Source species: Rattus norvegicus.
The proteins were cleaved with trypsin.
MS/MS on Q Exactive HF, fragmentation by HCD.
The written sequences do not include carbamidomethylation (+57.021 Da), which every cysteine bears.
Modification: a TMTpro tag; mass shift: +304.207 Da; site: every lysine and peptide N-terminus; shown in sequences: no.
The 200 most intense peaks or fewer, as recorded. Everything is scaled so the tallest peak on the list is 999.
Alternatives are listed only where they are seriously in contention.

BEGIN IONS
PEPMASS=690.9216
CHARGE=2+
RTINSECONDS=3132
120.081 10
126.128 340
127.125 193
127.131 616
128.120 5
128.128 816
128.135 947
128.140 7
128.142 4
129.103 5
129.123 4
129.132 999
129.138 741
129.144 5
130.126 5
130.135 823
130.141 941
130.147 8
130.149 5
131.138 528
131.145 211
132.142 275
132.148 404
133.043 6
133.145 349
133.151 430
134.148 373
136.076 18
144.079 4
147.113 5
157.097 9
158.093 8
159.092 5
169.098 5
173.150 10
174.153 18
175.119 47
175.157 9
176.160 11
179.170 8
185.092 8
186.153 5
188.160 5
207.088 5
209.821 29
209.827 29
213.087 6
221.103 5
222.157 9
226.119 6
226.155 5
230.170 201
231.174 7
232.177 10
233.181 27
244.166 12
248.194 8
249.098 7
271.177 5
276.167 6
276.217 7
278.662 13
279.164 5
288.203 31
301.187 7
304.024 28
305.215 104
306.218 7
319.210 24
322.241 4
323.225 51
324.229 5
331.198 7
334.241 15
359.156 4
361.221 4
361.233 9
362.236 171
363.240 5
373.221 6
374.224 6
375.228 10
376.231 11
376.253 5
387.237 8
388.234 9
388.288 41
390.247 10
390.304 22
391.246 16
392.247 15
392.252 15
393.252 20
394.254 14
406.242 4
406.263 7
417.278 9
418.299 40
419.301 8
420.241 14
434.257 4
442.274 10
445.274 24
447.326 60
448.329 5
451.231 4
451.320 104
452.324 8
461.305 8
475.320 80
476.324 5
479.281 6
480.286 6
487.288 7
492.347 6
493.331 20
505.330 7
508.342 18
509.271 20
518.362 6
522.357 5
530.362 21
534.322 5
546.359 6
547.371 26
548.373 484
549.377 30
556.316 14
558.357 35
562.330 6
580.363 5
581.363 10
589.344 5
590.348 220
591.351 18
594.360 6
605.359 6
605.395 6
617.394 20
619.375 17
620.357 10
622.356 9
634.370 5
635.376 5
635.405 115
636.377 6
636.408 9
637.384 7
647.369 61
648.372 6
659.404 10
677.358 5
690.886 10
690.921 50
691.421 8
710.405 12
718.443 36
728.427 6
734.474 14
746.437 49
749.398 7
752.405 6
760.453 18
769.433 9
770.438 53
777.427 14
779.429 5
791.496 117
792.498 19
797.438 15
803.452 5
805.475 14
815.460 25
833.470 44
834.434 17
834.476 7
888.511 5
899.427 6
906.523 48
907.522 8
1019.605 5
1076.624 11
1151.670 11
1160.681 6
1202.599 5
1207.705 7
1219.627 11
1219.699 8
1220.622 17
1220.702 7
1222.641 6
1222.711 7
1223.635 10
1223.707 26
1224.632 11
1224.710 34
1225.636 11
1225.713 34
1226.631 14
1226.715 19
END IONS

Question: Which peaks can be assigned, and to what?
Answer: tag reporter at 129.132, tag reporter at 128.135, tag reporter at 130.141, tag reporter at 130.135, tag reporter at 128.128, tag reporter at 129.138, tag reporter at 127.131, tag reporter at 131.138, y2 at 548.373, tag reporter at 133.151, tag reporter at 132.148, tag reporter at 134.148, tag reporter at 133.145, tag reporter at 126.128, tag reporter at 132.142, tag reporter at 131.145, tag reporter at 127.125, y3 at 635.405, tag ion at 305.215, y1 at 451.320, b3 at 647.369, prec++ at 690.921, b4 at 746.437, b5 at 833.470, a4 at 718.443, y2 iso1 at 549.377, b5-H2O at 815.460, y2-H2O at 530.362, y3-H2O at 617.394, a3 at 619.375, a5 at 805.475, b1 at 420.241, y4 at 734.474, y3 iso1 at 636.408, y5++ at 417.278, prec++ iso1 at 691.421, tag reporter at 130.147, y1 iso1 at 452.324, tag ion iso1 at 306.218, tag reporter at 128.140, b5 iso1 at 834.476, b4-H2O at 728.427, b3 iso1 at 648.372, tag reporter at 130.149, tag reporter at 129.144, tag reporter at 128.142

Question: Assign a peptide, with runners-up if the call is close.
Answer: DQVVSPK, high

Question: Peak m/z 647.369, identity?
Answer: The ion at m/z 647.369 is b3, corresponding to the first 3 residues (DQV), charge 1+.